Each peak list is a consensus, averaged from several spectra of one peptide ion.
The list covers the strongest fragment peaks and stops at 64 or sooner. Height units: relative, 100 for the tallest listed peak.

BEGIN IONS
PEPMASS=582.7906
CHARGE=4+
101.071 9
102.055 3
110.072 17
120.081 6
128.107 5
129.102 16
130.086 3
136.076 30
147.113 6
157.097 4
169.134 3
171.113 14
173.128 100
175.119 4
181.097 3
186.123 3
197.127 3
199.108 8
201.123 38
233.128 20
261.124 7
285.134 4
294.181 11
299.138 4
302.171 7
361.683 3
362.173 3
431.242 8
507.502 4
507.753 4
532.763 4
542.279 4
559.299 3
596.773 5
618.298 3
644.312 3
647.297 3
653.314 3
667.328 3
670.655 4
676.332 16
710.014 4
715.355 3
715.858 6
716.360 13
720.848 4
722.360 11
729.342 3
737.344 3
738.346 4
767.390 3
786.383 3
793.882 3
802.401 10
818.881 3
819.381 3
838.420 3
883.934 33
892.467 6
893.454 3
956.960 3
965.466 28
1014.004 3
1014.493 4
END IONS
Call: TVTPYYNRPSQEGLYQHFK
Certainty: confident
Chemical formula: C107H154N28O31
Backbone bonds with an ion: 12 of 18
Protein: 4-hydroxy-tetrahydrodipicolinate synthase (dapA, P0A6L2)
Protein positions: 102-120
Taxon: Escherichia coli
Residues whose order the peaks leave open: T1-V2, N7-R8, P9-E12, G13-L14
Fragment matches:
101.071,immonium Q
102.055,immonium E
110.072,immonium H
120.081,immonium F
129.102,y1-H2O
130.086,y1-NH3
136.076,immonium Y
147.113,y1
171.113,internal-GL
173.128,a2
181.097,internal-TP-H2O
199.108,internal-TP
201.123,b2
233.128,internal-PY-CO
261.124,internal-PY
285.134,internal-HF
294.181,y2
302.171,b3
361.683,y5++
362.173,internal-TPY
431.242,y3
507.502,y16++++
507.753,y16++++ isotope
532.763,y17++++
542.279,internal-LYQH
559.299,y4
667.328,y11++
676.332,y16+++
710.014,y17+++
722.360,y5
738.346,b13-H2O++
793.882,y13-NH3++
802.401,y13++
883.934,y14++
892.467,y7
956.960,y15-NH3++
965.466,y15++

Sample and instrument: The sample material stems from Escherichia coli. How were the ions fragmented? By HCD.